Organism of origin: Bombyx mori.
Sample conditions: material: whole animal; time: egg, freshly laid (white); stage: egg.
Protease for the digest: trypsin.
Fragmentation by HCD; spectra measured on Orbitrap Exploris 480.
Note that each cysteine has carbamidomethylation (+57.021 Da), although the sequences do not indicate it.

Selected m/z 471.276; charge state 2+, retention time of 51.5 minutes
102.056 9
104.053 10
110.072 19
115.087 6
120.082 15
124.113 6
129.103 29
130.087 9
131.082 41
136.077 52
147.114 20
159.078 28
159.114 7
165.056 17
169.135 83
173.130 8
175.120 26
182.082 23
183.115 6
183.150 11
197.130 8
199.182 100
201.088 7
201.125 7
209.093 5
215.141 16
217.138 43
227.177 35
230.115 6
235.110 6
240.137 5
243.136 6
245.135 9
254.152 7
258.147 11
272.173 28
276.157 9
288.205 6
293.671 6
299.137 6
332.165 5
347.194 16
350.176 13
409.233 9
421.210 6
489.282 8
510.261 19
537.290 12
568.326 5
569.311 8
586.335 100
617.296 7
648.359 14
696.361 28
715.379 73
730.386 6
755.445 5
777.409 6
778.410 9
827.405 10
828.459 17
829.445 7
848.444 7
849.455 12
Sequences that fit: {"IIEPSNIR": "confident, 99%"}
PTMs: none
Cleavages seen: 6 of 7
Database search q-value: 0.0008
Observed mass: 940.537 Da
Peak annotations: 102.056 immonium E, 175.120 y1, 199.182 a2, 227.177 b2, 288.205 y2, 293.671 y5++, 299.137 internal PSN, 489.282 y4, 568.326 y5-H2O, 569.311 y5-NH3, 586.335 y5, 715.379 y6, 828.459 y7
Probably mixed in: LMSVYAEK, 2+, precursor 470.75. Ions: 147.114 y1, 245.135 b2, 276.157 y2, 332.165 b3, 347.194 y3, 510.261 y4, 696.361 y6, 827.405 y7